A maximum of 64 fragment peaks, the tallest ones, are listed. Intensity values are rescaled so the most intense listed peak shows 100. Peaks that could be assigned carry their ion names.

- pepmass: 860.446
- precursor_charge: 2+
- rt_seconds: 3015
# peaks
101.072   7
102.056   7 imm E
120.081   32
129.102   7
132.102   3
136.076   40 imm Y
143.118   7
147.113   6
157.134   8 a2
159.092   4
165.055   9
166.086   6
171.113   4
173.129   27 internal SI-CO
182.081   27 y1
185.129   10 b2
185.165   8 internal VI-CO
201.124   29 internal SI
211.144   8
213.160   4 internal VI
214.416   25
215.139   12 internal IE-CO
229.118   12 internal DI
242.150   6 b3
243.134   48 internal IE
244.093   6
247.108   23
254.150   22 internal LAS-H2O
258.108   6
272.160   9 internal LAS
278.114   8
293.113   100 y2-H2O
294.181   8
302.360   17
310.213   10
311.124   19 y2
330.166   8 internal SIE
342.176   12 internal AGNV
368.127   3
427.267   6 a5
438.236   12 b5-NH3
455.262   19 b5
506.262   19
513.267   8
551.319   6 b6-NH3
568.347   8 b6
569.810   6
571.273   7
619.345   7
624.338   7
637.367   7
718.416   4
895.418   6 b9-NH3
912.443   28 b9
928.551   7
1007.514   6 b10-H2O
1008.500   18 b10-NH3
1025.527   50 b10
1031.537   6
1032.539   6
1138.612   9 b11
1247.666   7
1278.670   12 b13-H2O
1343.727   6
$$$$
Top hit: IAGNVINDDILASIEY 99%
Mods: none; Monoisotopic mass: 1718.8727 Da; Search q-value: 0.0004; Observed mass: 1718.877 Da; Specificity: one end was not made by the enzyme; Order taken from the database: I1-A2, N4-V5, N7-D9, A12-I14

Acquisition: Source species: Legionella pneumophila. Proteolytic enzyme: trypsin. The instrument in this experiment was Q Exactive; ions were fragmented by HCD.